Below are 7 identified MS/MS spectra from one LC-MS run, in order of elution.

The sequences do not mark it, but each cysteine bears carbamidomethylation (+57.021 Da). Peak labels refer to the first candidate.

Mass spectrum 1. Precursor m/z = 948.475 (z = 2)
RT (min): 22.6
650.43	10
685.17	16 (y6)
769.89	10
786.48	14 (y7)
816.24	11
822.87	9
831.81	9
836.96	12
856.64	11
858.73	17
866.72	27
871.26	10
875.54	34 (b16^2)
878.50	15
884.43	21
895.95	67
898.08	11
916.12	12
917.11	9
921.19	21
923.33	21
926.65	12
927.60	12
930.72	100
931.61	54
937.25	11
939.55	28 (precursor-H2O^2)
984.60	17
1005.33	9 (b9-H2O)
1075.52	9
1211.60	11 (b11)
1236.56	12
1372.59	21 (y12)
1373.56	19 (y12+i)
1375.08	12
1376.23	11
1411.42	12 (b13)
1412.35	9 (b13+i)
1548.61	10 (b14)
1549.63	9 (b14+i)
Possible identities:
- HSVSIHSFQSTSLHNSK [very likely]
Theoretical neutral mass: 1894.9286 Da; From protein: Paladin (PALD1, Q9ULE6); Position in protein: 31-47

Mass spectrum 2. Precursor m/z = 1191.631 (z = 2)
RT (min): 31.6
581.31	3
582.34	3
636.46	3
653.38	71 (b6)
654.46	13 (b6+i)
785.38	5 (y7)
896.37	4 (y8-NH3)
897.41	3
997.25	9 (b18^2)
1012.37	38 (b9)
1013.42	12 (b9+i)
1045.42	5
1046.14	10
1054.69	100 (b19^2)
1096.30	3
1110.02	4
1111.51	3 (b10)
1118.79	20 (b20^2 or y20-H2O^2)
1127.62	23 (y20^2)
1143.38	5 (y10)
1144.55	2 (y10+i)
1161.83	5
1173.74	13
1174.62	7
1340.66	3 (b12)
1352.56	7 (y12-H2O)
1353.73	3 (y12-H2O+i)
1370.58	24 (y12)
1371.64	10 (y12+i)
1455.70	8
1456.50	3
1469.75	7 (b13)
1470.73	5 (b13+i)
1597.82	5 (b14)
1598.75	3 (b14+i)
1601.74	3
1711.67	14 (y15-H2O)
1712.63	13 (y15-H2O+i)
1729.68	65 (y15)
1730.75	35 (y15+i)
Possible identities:
- KRPVGDPFDVKTEQGPQIDQK [near certain]
Theoretical neutral mass: 2381.2339 Da; From protein: Retinaldehyde dehydrogenase 3 (ALDH1A3, P47895); Position in protein: 340-360

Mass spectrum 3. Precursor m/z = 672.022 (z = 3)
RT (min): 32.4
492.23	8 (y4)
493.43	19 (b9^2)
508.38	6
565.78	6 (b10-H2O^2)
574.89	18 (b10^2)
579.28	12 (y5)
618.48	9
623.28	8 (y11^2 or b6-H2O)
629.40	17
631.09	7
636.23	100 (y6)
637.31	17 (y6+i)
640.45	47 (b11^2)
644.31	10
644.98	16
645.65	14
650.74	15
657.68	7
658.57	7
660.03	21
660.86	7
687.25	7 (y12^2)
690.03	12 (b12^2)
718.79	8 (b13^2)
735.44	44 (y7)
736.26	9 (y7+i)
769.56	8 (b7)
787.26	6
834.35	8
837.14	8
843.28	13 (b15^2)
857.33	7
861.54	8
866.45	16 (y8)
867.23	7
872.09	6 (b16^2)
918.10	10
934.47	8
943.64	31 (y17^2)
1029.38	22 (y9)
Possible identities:
- KGVKIDKTDYMVGSYGPR [near certain]
Theoretical neutral mass: 2013.0353 Da; From protein: Rho GDP-dissociation inhibitor 1 (ARHGDIA, P52565); Position in protein: 135-152

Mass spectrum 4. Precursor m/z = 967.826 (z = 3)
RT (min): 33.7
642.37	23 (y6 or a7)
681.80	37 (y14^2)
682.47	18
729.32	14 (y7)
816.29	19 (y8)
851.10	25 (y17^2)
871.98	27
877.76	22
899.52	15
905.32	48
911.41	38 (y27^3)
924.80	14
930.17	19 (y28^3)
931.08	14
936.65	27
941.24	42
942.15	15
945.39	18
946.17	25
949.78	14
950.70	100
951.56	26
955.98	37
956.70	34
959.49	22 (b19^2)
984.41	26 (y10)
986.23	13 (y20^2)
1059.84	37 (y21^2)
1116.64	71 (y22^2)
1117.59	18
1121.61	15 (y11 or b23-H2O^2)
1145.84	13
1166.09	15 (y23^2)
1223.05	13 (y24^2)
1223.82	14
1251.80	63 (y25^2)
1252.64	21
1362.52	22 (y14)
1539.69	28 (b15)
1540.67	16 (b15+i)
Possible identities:
- IGTQGNVNFGGRPQLPGSHPASSPAQGNR [very likely]
Theoretical neutral mass: 2900.4390 Da; From protein: Isoform Short of Tyrosine-protein kinase SYK (SYK, P43405-2); Position in protein: 262-290

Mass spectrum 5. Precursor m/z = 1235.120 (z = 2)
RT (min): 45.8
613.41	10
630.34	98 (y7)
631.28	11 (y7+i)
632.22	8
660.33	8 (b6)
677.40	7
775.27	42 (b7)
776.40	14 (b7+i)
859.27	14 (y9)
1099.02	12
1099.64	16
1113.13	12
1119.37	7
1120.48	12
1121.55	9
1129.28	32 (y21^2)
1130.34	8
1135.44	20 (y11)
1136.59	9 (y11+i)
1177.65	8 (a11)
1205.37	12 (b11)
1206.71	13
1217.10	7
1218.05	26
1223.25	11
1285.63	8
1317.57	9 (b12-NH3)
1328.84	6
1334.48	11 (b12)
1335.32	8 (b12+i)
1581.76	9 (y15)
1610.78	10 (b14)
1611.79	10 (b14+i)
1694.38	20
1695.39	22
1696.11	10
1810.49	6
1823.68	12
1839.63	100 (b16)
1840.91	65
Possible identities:
- LVPGRHDIAFVEFENDGQAGAAR [very likely]
Theoretical neutral mass: 2468.2197 Da; From protein: U2 small nuclear ribonucleoprotein B'' (SNRPB2, P08579); Position in protein: 182-204

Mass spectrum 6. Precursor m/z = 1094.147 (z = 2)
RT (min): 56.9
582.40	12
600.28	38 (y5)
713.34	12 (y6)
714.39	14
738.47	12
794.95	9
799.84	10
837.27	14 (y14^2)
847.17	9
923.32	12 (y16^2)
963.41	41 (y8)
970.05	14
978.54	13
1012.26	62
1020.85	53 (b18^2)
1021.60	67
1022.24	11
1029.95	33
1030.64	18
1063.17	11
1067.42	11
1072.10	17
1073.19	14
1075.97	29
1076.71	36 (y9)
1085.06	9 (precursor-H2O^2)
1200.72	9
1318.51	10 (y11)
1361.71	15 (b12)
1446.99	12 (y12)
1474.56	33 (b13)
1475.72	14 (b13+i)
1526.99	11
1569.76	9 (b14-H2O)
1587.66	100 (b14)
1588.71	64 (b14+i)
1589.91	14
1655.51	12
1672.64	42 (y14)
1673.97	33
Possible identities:
- TLQTAPEKELIHLLPIKDK [near certain]
Theoretical neutral mass: 2186.2675 Da; From protein: Nucleolar complex protein 3 homolog (NOC3L, Q8WTT2); Position in protein: 140-158

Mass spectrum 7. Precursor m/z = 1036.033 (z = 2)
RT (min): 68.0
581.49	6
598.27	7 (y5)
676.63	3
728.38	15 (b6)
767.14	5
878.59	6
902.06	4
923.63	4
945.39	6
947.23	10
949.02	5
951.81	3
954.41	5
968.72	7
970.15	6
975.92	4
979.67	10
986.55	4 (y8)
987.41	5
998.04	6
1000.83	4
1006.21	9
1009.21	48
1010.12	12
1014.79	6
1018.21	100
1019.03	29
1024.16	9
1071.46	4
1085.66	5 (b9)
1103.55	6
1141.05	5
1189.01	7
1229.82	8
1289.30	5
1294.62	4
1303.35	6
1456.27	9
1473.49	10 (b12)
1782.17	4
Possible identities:
- RLTLEDLEDSWDRGIPR [very likely]
Theoretical neutral mass: 2070.0494 Da; From protein: Pre-mRNA-processing-splicing factor 8 (PRPF8, Q6P2Q9); Position in protein: 1402-1418

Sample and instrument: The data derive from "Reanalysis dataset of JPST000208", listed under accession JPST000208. Sample organism: Homo sapiens. Conditions of this sample: material: cultured cells; health: colorectal cancer; mixed cell lines: SW480 (non-metastatic) and SW620 (metastatic). Enzymatic digestion was performed using trypsin. The mass spectrometer was LTQ Orbitrap Velos. Expect fragment mass errors of up to 0.5 m/z.